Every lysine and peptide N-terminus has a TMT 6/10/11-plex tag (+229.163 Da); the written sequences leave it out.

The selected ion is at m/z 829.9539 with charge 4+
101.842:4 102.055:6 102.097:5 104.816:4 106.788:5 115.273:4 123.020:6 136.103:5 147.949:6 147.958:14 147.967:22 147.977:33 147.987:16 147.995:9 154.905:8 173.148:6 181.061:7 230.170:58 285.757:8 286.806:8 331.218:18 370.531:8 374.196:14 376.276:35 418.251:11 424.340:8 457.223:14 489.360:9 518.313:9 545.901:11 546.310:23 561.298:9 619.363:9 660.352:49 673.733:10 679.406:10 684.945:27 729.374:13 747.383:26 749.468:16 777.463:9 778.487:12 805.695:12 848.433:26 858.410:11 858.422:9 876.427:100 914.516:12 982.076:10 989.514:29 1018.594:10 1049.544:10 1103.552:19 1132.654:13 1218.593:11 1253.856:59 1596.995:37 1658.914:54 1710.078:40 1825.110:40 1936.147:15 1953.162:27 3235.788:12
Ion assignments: 102.055 = imm. E | 230.170 = cleaved tag | 331.218 = b1 | 376.276 = y1 | 418.251 = b2 | 518.313 = a3 | 545.901 = y3 2+ | 546.310 = b3 | 660.352 = b4 | 684.945 = y5 2+ | 729.374 = b5-H2O | 747.383 = b5 | 749.468 = y6 2+ | 848.433 = a6 | 858.410 = b6-H2O | 876.427 = b6 | 989.514 = b7 | 1103.552 = b8 | 1253.856 = y4 | 1596.995 = y7 | 1710.078 = y8 | 1825.110 = y9 | 1936.147 = y10-NH3 | 1953.162 = y10
Assignment: TSQNSELNNM(+15.99)QDLVEDYKKK
How sure: very high
Formula: C131[13C]16H242N32[15N]4O47S; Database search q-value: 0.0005; Source protein: Keratin, type II cytoskeletal 2 epidermal (KRT2, P35908); Taxon: Homo sapiens; Residues the ladder does not order: N9-M10

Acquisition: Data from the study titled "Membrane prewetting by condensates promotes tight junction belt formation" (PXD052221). The sample under study is from Canis lupus familiaris. The peptides come from proteins digested with trypsin. MS/MS acquired on Orbitrap Fusion Lumos.